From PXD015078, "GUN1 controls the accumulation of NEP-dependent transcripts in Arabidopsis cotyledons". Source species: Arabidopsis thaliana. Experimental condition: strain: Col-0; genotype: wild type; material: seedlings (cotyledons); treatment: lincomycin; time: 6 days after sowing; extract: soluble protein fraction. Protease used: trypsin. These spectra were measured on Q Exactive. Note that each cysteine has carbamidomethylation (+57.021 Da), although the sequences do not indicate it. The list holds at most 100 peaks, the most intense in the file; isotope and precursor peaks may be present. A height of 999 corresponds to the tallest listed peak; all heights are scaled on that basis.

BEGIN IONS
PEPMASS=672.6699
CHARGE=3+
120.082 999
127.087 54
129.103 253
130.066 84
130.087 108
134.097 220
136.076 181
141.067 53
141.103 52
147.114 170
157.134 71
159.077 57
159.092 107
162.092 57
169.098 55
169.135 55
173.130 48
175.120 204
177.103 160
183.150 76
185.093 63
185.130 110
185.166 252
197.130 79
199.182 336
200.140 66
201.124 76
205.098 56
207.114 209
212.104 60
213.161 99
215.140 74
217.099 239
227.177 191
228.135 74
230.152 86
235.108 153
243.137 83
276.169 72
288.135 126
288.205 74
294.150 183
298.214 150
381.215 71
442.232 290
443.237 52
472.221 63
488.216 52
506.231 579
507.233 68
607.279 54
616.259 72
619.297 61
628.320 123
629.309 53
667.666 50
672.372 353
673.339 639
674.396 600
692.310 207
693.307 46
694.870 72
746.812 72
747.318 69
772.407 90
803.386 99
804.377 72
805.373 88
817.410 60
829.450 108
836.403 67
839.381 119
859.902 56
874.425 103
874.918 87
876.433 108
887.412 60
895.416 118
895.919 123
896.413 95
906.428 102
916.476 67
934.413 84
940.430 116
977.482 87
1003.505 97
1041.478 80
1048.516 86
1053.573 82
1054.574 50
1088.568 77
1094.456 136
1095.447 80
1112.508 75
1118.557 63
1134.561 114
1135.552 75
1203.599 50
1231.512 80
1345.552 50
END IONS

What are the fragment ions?
175.120 y1 +R, 805.373 y7, 934.413 y8 +E, 1094.456 y9 +C, 1231.512 y10 +H, 616.259 y10 2+, 1345.552 y11 +N, 746.812 y12 2+ +F, 859.902 y14 2+ +LL, 895.416 y15 2+ +A, 227.177 b2 +IL, 298.214 b3 +A, 199.182 a2, 120.082 immonium F, 747.318 y12 2+ M+1, 895.919 y15 2+ M+1, 896.413 y15 2+ M+2

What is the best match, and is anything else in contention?
ILALLFNHCESEEEGVR
Estimated probability: 99%

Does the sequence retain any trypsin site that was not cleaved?
None.

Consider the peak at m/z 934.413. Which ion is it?
At m/z 934.413 the ion is y8, which denotes the last 8 residues (ESEEEGVR), charge 1+.

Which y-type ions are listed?
y1, y7, y8, y9, y10, y11, y12, y14 and y15.

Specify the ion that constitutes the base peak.
The signal at m/z 120.082 is annotated immonium F: the immonium ion of phenylalanine.